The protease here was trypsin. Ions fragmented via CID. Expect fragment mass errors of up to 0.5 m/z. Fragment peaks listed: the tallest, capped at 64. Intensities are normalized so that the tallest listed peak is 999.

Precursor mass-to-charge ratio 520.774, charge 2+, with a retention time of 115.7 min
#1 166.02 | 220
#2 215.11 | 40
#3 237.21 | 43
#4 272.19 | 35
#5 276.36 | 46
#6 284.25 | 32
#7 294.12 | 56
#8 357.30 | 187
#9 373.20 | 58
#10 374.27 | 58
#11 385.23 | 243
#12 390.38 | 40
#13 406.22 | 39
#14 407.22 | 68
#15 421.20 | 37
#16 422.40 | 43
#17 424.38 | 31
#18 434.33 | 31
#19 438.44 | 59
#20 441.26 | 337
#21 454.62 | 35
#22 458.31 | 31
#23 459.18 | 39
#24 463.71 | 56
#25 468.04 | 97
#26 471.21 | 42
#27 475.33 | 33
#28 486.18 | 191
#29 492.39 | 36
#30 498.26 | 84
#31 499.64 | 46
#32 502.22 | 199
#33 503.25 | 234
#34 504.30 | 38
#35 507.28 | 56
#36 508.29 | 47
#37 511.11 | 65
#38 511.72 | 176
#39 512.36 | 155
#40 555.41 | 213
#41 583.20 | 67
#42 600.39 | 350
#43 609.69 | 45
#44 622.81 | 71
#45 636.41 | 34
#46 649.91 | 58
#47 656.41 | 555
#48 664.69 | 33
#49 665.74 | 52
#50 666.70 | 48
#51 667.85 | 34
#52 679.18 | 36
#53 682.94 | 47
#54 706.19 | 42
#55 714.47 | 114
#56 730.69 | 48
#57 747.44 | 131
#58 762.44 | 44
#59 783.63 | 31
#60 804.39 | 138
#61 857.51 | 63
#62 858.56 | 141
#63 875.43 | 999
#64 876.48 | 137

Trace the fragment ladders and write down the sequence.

The precursor at m/z 520.774 with charge 2+ has a neutral mass of 1039.533 Da.

Reading from the C-terminal end, the y series starts at water plus a proton (19.018):
y1 166.02: +147.00 = F
y2 237.21: +71.19 = A
y3 294.12: +56.91 = G
y4 441.26: +147.14 = F
y5 555.41: +114.15 = N
y6 656.41: +101.00 = T
Intact peptide (MH+) less the final y ion: 384.13 = a gap of unknown composition

The b series goes from the N-terminus, and its starting value is a proton (1.007):
b2 215.11: +214.10 = a mass that would fit D + V, or L/I + T
b3 272.19: +57.08 = G
b4 385.23: +113.04 = L/I
b5 486.18: +100.95 = T
b6 600.39: +114.21 = N
b7 747.44: +147.05 = F
b8 804.39: +56.95 = G
b9 875.43: +71.04 = A
What is left from the last b ion to MH+ less water: 147.10 = F

Together the steps give [214.10 Da]GLTNFGAF, with each open stretch written as its mass. Leu and Ile weigh the same, so both are written L.

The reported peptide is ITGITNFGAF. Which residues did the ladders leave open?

IT weighs 214.132, for the gap of 214.10.
The peptide's calculated mass is 1039.534 Da.

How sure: very strong
Fragment assignments:
ion	m/z
y1	166.02
b2	215.11
y2	237.21
b3	272.19
y3	294.12
a4	357.30
b4	385.23
y4	441.26
a5	458.31
b5	486.18
precursor-H2O++	511.72
y5	555.41
b6	600.39
y6	656.41
b7	747.44
b8	804.39
b9-H2O	857.51
b9	875.43
b9 13C	876.48